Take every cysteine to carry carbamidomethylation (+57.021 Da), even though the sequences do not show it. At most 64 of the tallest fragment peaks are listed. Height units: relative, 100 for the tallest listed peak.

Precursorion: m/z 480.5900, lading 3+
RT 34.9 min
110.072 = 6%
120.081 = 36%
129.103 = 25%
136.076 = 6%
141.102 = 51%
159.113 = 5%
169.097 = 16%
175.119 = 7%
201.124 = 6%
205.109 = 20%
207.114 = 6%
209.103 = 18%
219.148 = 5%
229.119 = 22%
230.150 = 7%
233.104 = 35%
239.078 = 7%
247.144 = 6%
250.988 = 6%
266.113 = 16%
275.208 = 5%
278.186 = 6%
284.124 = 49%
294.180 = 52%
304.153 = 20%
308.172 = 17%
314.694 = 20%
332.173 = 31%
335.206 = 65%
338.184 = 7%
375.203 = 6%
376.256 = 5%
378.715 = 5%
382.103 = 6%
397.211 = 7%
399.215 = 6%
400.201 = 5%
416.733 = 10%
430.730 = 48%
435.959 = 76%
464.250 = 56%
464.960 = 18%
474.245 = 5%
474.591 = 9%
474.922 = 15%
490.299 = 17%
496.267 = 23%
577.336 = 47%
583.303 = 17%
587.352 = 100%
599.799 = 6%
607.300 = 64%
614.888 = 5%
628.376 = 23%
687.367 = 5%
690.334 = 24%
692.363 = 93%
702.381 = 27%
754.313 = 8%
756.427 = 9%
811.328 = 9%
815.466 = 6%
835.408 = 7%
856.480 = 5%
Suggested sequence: [Acetyl]-AHVFQIDPNTKK
Estimated probability: 90%
Elemental formula: C65H102N18O19
Monoisotopic mass: 1438.7569 Da
Precursor error: -6.0 ppm
Marked peaks:
110.072 = 6% = imm. H
120.081 = 36% = imm. F
129.103 = 25% = y1-H2O
136.076 = 6% = unassigned
141.102 = 51% = unassigned
159.113 = 5% = unassigned
169.097 = 16% = unassigned
175.119 = 7% = unassigned
201.124 = 6% = unassigned
205.109 = 20% = unassigned
207.114 = 6% = unassigned
209.103 = 18% = unassigned
219.148 = 5% = unassigned
229.119 = 22% = unassigned
230.150 = 7% = unassigned
233.104 = 35% = b2-H2O
239.078 = 7% = unassigned
247.144 = 6% = unassigned
250.988 = 6% = unassigned
266.113 = 16% = unassigned
275.208 = 5% = y2
278.186 = 6% = unassigned
284.124 = 49% = unassigned
294.180 = 52% = y5^2
304.153 = 20% = b5-H2O^2
308.172 = 17% = unassigned
314.694 = 20% = unassigned
332.173 = 31% = b3-H2O
335.206 = 65% = unassigned
338.184 = 7% = unassigned
375.203 = 6% = internal-VFQ
376.256 = 5% = y3
378.715 = 5% = unassigned
382.103 = 6% = unassigned
397.211 = 7% = unassigned
399.215 = 6% = unassigned
400.201 = 5% = unassigned
416.733 = 10% = unassigned
430.730 = 48% = unassigned
435.959 = 76% = unassigned
464.250 = 56% = unassigned
464.960 = 18% = unassigned
474.245 = 5% = unassigned
474.591 = 9% = precursor-H2O^3
474.922 = 15% = precursor-NH3^3
490.299 = 17% = y4
496.267 = 23% = unassigned
577.336 = 47% = unassigned
583.303 = 17% = unassigned
587.352 = 100% = y5
599.799 = 6% = unassigned
607.300 = 64% = b5-H2O
614.888 = 5% = unassigned
628.376 = 23% = unassigned
687.367 = 5% = unassigned
690.334 = 24% = unassigned
692.363 = 93% = unassigned
702.381 = 27% = y6
754.313 = 8% = unassigned
756.427 = 9% = unassigned
811.328 = 9% = unassigned
815.466 = 6% = y7
835.408 = 7% = b7-H2O
856.480 = 5% = unassigned

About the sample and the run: The sample is from Homo sapiens. The proteins had been digested by trypsin. The experiment used HCD for fragmentation.